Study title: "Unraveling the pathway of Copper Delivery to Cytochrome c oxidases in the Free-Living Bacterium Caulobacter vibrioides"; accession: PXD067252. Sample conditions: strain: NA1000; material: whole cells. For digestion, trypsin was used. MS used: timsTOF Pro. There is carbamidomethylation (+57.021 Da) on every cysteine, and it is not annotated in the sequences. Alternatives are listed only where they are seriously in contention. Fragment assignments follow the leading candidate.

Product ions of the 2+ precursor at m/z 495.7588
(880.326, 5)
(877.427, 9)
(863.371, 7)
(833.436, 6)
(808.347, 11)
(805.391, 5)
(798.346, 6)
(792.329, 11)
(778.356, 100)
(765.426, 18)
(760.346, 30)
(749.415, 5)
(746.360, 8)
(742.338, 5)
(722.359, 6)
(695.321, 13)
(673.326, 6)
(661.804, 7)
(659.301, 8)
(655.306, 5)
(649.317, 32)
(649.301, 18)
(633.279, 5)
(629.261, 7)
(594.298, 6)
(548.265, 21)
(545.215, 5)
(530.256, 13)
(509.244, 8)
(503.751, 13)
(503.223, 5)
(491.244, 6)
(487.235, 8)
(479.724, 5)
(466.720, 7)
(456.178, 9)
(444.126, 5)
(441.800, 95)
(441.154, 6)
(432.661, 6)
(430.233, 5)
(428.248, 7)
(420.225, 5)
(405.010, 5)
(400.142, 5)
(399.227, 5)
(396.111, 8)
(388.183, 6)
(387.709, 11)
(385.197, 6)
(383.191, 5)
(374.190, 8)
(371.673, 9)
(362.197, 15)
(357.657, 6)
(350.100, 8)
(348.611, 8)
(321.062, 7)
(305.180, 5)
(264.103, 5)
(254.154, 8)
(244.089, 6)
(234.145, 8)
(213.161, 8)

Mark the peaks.
* 778.356 = y(8)
* 649.317 = y(7)
* 760.346 = y(8)-H2O
* 548.265 = y(6)
* 362.197 = y(4)
* 530.256 = y(6)-H2O
* 877.427 = y(9)
* 213.161 = b(2)
* 234.145 = y(2)
* 491.244 = y(5)
* 305.180 = y(3)

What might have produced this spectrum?
LVETGEGASK
Probability correct: 0.99

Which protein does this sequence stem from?
AraC-family transcriptional regulator (CCNA_01744, A0A0H3CA73), residues 356 to 365.